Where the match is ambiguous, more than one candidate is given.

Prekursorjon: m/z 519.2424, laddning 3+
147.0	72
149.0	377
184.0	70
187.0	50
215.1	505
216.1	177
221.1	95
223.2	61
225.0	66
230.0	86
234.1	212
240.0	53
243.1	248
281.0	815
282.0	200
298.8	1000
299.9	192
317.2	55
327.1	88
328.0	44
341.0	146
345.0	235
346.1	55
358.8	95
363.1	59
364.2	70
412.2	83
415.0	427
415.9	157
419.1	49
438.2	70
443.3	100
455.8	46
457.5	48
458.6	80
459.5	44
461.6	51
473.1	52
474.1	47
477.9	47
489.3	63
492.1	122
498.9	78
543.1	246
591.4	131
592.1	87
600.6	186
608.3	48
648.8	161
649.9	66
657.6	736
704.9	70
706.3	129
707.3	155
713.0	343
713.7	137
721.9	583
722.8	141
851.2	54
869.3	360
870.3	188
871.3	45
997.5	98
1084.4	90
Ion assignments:
147.0	y1 +K
234.1	y2 +S
363.1	y3 +E
492.1	y4 +E
591.4	y5 +V
706.3	y6 +D
869.3	y7 +Y
997.5	y8 +K
1084.4	y9 +S
543.1	y9++
600.6	y10++ +D
657.6	y11++ +N
721.9	y12++ +E
243.1	b2 +LE
713.0	y12-H2O++
225.0	b2-H2O
215.1	a2
870.3	y7 isotope
Ranked matches:
  LENDSKYDVEESK: 0.99
PTMs: none | Formula: C65H102N16O28 | Calculated monoisotopic mass: 1554.7049 Da | Share of listed intensity explained: 41% | Cleavages seen: 12 of 12 | Observed mass: 1554.705 Da

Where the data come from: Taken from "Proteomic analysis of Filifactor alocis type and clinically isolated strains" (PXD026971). Taxonomy: Filifactor alocis. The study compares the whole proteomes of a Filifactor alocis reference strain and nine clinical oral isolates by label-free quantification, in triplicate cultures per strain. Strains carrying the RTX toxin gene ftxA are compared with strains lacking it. Recorded for this sample: material: cells; medium: fastidious anaerobe agar; time: 3 days; extract: tryptic digest (PreOmics iST). Proteins were proteolysed with trypsin. Fragmentation by HCD; spectra measured on Orbitrap Fusion. Fragment masses are of low resolution, good to about 0.5 m/z.